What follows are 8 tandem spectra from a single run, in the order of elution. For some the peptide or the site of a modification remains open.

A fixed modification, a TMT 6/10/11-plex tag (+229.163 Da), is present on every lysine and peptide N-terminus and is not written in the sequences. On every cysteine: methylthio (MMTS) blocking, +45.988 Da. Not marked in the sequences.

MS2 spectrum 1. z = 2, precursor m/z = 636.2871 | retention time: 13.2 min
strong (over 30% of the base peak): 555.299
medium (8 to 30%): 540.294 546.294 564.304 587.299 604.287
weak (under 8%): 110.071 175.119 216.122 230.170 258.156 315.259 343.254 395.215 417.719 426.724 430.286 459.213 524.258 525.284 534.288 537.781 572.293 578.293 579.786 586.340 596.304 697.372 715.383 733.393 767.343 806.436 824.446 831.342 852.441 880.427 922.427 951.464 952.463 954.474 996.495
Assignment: ISSS[Phospho]EHM[Oxidation]R (confidence 50%) or ISS[Phospho]SEHM[Oxidation]R (confidence 45%)
What each peak is under the best match: immonium H = 110.071, y1 = 175.119, cleaved tag = 230.170, y2-CH4SO = 258.156, a1 = 315.259, b1 = 343.254, y3-CH4SO = 395.215, b6-H3PO4 2+ = 426.724, b2 = 430.286, y3 = 459.213, y4-CH4SO = 524.258, b4-H3PO4 = 586.340, parent-H3PO4 2+ = 587.299, parent-CH4SO 2+ = 604.287, b5-H3PO4 = 715.383, y7-H3PO4 = 831.342, b6-H3PO4 = 852.441

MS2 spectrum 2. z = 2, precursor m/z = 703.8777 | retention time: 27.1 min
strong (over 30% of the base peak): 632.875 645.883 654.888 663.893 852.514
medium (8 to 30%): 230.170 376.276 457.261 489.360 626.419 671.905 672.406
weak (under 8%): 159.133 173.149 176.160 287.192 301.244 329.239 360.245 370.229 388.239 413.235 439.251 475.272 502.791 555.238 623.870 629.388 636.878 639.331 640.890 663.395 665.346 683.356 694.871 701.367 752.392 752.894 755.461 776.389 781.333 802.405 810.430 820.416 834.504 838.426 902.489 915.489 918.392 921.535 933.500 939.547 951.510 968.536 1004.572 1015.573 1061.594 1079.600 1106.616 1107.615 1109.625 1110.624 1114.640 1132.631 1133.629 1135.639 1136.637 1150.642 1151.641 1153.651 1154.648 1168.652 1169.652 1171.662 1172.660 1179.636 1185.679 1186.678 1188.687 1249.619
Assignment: GTS[Phospho]PEHLK (confidence 90%) or GT[Phospho]SPEHLK (confidence 10%)
Monoisotopic mass: 1405.7372 Da
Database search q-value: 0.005
What each peak is under the best match: cleaved tag = 230.170, b1 = 287.192, a2 = 360.245, b2-H2O = 370.229, y1 = 376.276, b2 = 388.239, b3-H3PO4 = 457.261, y2 = 489.360, b3 = 555.238, y3 = 626.419, parent-H3PO4 2+ = 654.888, b5-H3PO4 = 683.356, parent-H2O 2+ = 694.871, y4 = 755.461, b5 = 781.333, b6-H3PO4 = 820.416, y5-H2O = 834.504, y5 = 852.514, b6 = 918.392, y6-H3PO4 = 921.535, b7-H3PO4 = 933.500

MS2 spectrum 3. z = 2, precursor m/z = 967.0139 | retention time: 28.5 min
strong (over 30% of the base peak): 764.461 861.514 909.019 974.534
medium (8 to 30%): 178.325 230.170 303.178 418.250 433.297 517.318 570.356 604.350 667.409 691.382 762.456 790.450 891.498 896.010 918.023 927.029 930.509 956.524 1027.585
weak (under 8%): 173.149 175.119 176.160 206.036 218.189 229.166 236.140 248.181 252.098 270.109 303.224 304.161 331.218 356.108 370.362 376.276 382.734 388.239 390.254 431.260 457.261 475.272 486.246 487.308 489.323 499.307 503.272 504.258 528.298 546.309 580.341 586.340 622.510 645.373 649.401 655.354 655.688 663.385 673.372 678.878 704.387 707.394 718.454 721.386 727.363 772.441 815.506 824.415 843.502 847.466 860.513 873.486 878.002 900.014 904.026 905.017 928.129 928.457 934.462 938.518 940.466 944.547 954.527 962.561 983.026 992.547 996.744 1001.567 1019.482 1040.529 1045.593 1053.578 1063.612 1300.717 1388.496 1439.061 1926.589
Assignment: TSVSSVTT[Phospho]PPPHGK (confidence 95%)
Monoisotopic mass: 1932.0123 Da
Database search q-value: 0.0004
What each peak is: cleaved tag = 230.170, a1 = 303.224, b1 = 331.218, y1 = 376.276, a2 = 390.254, b2 = 418.250, y2 = 433.297, int PPPHG = 486.246, a3 = 489.323, b3-H2O = 499.307, b3 = 517.318, y3 = 570.356, b4-H2O = 586.340, b4 = 604.350, y4-H2O = 649.401, a5 = 663.385, y4 = 667.409, b5-H2O = 673.372, b5 = 691.382, a6 = 762.456, y5 = 764.461, b6-H2O = 772.441, b6 = 790.450, y6 = 861.514, b7-H2O = 873.486, b7 = 891.498, parent-H3PO4 2+ = 918.023, y7-H3PO4 = 944.547, b8-H3PO4 = 974.534, y8-H3PO4 = 1045.593

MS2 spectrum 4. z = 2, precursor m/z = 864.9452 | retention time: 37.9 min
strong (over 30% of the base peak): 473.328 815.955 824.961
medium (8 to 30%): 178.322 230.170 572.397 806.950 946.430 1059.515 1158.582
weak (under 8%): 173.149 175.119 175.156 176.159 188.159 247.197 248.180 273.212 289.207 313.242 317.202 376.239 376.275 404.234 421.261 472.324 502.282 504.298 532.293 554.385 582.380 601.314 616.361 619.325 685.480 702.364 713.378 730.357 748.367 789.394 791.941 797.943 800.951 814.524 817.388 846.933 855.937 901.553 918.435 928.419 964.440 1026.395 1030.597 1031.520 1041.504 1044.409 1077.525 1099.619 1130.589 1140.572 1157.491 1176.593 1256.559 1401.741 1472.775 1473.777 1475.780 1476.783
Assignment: SSQS[Phospho]ESEIVPK (confidence 85%) or SSQSES[Phospho]EIVPK (confidence 15%)
Monoisotopic mass: 1727.8748 Da
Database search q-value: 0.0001
What each peak is under the best match: cleaved tag = 230.170, a1 = 289.207, b1 = 317.202, a2 = 376.239, y1 = 376.275, b2 = 404.234, y2 = 473.328, a3 = 504.298, b3 = 532.293, y3-H2O = 554.385, y3 = 572.397, b4-H3PO4 = 601.314, y4 = 685.480, b5-H3PO4 = 730.357, y5 = 814.524, parent-H3PO4 2+ = 815.955, b6-H3PO4 = 817.388, parent-H2O 2+ = 855.937, y6 = 901.553, b7-H3PO4 = 946.430, b7-H2O = 1026.395, y7 = 1030.597, b7 = 1044.409, b8-H3PO4 = 1059.515, y8-H3PO4 = 1099.619, b8 = 1157.491, b9-H3PO4 = 1158.582, b9 = 1256.559

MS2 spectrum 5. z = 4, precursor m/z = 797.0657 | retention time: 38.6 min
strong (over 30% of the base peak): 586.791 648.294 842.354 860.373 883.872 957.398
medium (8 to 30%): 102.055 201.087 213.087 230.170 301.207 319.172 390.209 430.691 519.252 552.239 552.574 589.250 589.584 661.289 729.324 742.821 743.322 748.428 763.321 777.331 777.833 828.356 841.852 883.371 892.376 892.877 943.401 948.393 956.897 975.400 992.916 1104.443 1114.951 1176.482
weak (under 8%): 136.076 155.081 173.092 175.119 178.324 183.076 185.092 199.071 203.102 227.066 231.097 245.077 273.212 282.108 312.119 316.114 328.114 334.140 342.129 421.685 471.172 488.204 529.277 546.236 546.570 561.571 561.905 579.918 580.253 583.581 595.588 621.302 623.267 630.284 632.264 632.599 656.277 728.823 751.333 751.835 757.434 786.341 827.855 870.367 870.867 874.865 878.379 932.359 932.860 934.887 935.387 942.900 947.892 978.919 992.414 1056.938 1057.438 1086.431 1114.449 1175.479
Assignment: APSSAREEDCYS[Phospho]ETEAEDPDEEAGSR (confidence 95%)
Monoisotopic mass: 3184.2325 Da
What each peak is: immonium E = 102.055, immonium Y = 136.076, int EA-CO = 173.092, y1 = 175.119, int EA-H2O = 183.076, int PS = 185.092, int EA = 201.087, int ET-CO = 203.102, int DP = 213.087, int ED-H2O = 227.066, cleaved tag = 230.170, int ET = 231.097, int ED = 245.077, a1 = 273.212, b1 = 301.207, int AED = 316.114, y3 = 319.172, int DPD = 328.114, int EDP = 342.129, y4 = 390.209, y8-H2O 2+ = 421.685, y8 2+ = 430.691, int PDEE = 471.172, y9 2+ = 488.204, y5 = 519.252, b8 2+ = 529.277, b9 2+ = 586.791, y6-H2O = 630.284, y6 = 648.294, b10 2+ = 661.289, b11 2+ = 742.821, b11 2+ iso1 = 743.322, y7 = 763.321, b12-H3PO4 2+ = 777.331, b12-H3PO4 2+ iso1 = 777.833, b13-H3PO4 2+ = 841.852, b13-H3PO4 2+ iso1 = 842.354, y8 = 860.373, b14-H3PO4 2+ = 892.376, b14-H3PO4 2+ iso1 = 892.877, b14-H2O 2+ = 932.359, b14-NH3 2+ = 932.860, b15-H3PO4 2+ = 956.897, y9-H2O = 957.398, y9 = 975.400, b16-H3PO4 2+ = 992.414, b16-H3PO4 2+ iso1 = 992.916, b17-H3PO4 2+ = 1056.938, b17-H3PO4 2+ iso1 = 1057.438, y10-H2O = 1086.431, y10 = 1104.443, b18-H3PO4 2+ = 1114.449, b18-H3PO4 2+ iso1 = 1114.951, y11 = 1175.479, y11 iso1 = 1176.482

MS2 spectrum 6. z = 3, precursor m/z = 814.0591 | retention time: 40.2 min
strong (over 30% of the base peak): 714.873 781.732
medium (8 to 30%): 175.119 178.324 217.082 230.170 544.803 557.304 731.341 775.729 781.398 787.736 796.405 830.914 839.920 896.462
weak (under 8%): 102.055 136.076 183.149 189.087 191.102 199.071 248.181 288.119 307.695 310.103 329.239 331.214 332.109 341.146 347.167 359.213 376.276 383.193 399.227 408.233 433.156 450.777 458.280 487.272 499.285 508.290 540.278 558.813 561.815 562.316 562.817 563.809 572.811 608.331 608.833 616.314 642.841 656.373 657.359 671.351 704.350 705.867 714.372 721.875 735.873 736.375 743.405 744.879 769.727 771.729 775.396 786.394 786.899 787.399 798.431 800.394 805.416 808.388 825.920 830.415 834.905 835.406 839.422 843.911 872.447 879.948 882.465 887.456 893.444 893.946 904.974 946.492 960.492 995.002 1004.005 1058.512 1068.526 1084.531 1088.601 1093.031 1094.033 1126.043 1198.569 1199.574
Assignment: VERGGSISEAS[Phospho]GEESVPLGDR (confidence 98%)
Monoisotopic mass: 2439.1482 Da
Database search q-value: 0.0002
What each peak is: immonium E = 102.055, y1 = 175.119, cleaved tag = 230.170, int SEA = 288.119, b3 2+ = 307.695, b1 = 329.239, y3 = 347.167, int PLGD = 383.193, b6-H2O 2+ = 399.227, b6 2+ = 408.233, b2 = 458.280, b8-H2O 2+ = 499.285, b8 2+ = 508.290, y5-NH3 = 540.278, y5 = 557.304, b9-H2O 2+ = 563.809, b9 2+ = 572.811, b10 2+ = 608.331, b10 2+ iso1 = 608.833, b11-H3PO4 2+ = 642.841, y6 = 656.373, b12-H3PO4 2+ = 671.351, b13-H3PO4 2+ = 735.873, b13-H3PO4 2+ iso1 = 736.375, y7 = 743.405, parent-H3PO4 3+ = 781.398, b6-NH3 = 798.431, b14-H3PO4 2+ = 800.394, parent-NH3 3+ = 808.388, b15-H3PO4 2+ = 843.911, y8 = 872.447, b16-H3PO4 2+ = 893.444, b16-H3PO4 2+ iso1 = 893.946, y10 = 1058.512, b20-H3PO4 2+ = 1084.531, y12-H3PO4 = 1198.569, y12-H3PO4 iso1 = 1199.574

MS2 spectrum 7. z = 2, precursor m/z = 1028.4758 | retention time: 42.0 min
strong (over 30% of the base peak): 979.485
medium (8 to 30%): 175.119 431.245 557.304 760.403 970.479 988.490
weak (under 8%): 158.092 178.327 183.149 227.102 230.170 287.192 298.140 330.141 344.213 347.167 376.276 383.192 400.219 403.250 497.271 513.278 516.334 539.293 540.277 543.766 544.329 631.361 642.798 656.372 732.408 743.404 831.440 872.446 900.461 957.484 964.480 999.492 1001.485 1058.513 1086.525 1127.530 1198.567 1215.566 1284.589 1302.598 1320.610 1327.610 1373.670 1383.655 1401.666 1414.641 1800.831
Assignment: GGSISEAS[Phospho]GEESVPLGDR (confidence 99%)
Monoisotopic mass: 2054.9360 Da
What each peak is: y1-NH3 = 158.092, y1 = 175.119, cleaved tag = 230.170, b1 = 287.192, y3-NH3 = 330.141, b2 = 344.213, y3 = 347.167, int PLGD = 383.192, a3 = 403.250, b3 = 431.245, a4 = 516.334, y5-H2O = 539.293, y5-NH3 = 540.277, b4 = 544.329, y5 = 557.304, b5 = 631.361, y6 = 656.372, a6 = 732.408, y7 = 743.404, b6 = 760.403, b7 = 831.440, y8 = 872.446, b8-H3PO4 = 900.461, b9-H3PO4 = 957.484, parent-H3PO4 2+ = 979.485, y9 = 1001.485, y10 = 1058.513, b10-H3PO4 = 1086.525, y11-H3PO4 = 1127.530, y12-H3PO4 = 1198.567, b11-H3PO4 = 1215.566, b12-H3PO4 = 1302.598, y13-H3PO4 = 1327.610, b13-H3PO4 = 1401.666, y14-H3PO4 = 1414.641

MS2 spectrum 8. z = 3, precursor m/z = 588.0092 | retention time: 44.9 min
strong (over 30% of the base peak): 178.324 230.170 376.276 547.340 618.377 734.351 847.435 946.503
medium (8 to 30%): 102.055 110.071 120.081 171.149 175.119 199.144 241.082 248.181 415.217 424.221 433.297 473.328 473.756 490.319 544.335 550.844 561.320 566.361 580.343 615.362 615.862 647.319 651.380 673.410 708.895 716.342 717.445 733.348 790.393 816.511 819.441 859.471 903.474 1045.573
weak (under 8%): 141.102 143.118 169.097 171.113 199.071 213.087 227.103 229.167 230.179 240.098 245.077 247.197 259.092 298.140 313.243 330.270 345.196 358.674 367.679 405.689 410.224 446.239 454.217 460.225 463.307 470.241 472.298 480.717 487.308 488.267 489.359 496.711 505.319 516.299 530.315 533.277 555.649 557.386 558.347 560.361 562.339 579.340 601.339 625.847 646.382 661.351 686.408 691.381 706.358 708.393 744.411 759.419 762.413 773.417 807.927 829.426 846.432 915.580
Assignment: TSDNSIVVVAGNK (confidence 99%)
Monoisotopic mass: 1761.0038 Da
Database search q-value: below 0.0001
What each peak is: int VA-CO = 143.118, int VA = 171.113, int VV-CO = 171.149, int VV = 199.144, cleaved tag = 230.170, y1 = 376.276, y2 = 490.319, y3-NH3 = 530.315, b3 = 533.277, y3 = 547.340, y9 2+ = 558.347, y4 = 618.377, b4 = 647.319, a5 = 706.358, b5-H2O = 716.342, y5 = 717.445, b5 = 734.351, y6 = 816.511, a6 = 819.441, b6-H2O = 829.426, b6 = 847.435, y7 = 915.580, b7 = 946.503, b8 = 1045.573

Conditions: Taxonomy: Mus musculus. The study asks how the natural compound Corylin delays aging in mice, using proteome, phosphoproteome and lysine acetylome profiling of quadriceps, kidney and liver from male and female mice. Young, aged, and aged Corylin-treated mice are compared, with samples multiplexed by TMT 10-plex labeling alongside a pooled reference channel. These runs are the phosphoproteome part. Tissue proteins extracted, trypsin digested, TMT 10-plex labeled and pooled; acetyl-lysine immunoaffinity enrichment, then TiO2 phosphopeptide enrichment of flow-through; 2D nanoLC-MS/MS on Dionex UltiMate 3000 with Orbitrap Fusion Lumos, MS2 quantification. The sample: strain: C57BL/6J; material: quadriceps muscle; extract: TiO2 phosphopeptide enrichment (acetyl-lysine flow-through); sex: male; mixed groups: young, aged, aged + Corylin, pooled reference. Protease used: trypsin. Instrument: Orbitrap Fusion Lumos.